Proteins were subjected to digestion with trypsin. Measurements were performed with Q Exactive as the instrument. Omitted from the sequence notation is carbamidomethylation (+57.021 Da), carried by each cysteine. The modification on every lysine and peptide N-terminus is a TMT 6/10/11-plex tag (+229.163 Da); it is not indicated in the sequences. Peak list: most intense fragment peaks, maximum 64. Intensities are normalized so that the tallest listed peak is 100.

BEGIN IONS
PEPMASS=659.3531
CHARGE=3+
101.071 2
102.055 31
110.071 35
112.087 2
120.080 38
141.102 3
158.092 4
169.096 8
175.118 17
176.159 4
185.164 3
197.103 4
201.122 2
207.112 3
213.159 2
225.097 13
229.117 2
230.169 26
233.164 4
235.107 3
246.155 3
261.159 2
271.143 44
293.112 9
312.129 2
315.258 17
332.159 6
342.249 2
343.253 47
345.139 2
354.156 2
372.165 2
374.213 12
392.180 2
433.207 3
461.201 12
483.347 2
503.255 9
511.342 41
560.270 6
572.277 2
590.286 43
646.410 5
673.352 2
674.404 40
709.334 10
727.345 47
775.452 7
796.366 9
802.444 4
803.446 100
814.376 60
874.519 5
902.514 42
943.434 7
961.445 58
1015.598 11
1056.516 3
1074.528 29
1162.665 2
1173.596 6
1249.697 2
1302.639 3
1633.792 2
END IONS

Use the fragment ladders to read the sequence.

The precursor appears at m/z 659.3531 with charge 3+; its neutral mass is 1975.037 Da.

y series from the C-terminal end, starting value H2O + H+ (19.018):
y1 175.118: +156.100 = R
y2 246.155: +71.037 = A
y3 374.213: +128.058 = Q
y4 503.255: +129.042 = E
y5 590.286: +87.031 = S
y6 727.345: +137.059 = H
y7 814.376: +87.031 = S
y8 961.445: +147.069 = F
y9 1074.528: +113.083 = L/I
y10 1173.596: +99.068 = V
y11 1302.639: +129.043 = E
y? 1633.792: +331.153 = a gap, not read here
Interval from the last y ion to the full peptide (MH+): 342.25 = L/I with the terminal +229.16

Reading from the N-terminal end, the b series starts at a proton (1.007):
b1 343.253: +342.246 = L/I with the terminal +229.16
b3 511.342: +168.089 = tentatively A + P, order unknown
b4 674.404: +163.062 = Y
b5 803.446: +129.042 = E
b6 902.514: +99.068 = V
b7 1015.598: +113.084 = L/I
b8 1162.665: +147.067 = F
b9 1249.697: +87.032 = S

Reading, N- to C-terminus: L{168.089}YEVLFSHSEQAR (unresolved stretches are given as masses). Leu and Ile weigh the same, so both are written L.

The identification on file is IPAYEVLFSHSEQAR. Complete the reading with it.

- PA: calculated 168.090, observed 168.089
The whole peptide comes to 1975.037 Da, against 1975.037 measured.

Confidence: 99%
Interpreted peaks: [(101.071, "immonium Q"), (102.055, "immonium E"), (110.071, "immonium H"), (112.087, "immonium R-NH3"), (120.080, "immonium F"), (141.102, "PA-CO internal"), (158.092, "y1-NH3"), (169.096, "PA internal"), (175.118, "y1"), (185.164, "VL-CO internal"), (197.103, "SH-CO internal"), (201.122, "EV-CO internal"), (207.112, "AY-CO internal"), (213.159, "VL internal"), (225.097, "SH internal"), (229.117, "EV internal"), (230.169, "cleaved tag"), (233.164, "LF-CO internal"), (235.107, "AY internal"), (246.155, "y2"), (261.159, "LF internal"), (293.112, "YE internal"), (312.129, "SHS internal"), (315.258, "a1"), (332.159, "PAY internal"), (343.253, "b1"), (345.139, "SEQ internal"), (354.156, "FSH-H2O internal"), (372.165, "FSH internal"), (374.213, "y3"), (392.180, "YEV internal"), (461.201, "PAYE internal"), (483.347, "a3"), (503.255, "y4"), (511.342, "b3"), (560.270, "PAYEV internal"), (572.277, "y5-H2O"), (590.286, "y5"), (646.410, "a4"), (673.352, "PAYEVL internal"), (674.404, "b4"), (709.334, "y6-H2O"), (727.345, "y6"), (775.452, "a5"), (796.366, "y7-H2O"), (803.446, "b5"), (814.376, "y7"), (874.519, "a6"), (902.514, "b6"), (943.434, "y8-H2O"), (961.445, "y8"), (1015.598, "b7"), (1056.516, "y9-H2O"), (1074.528, "y9"), (1162.665, "b8"), (1173.596, "y10"), (1249.697, "b9"), (1302.639, "y11"), (1633.792, "y14")]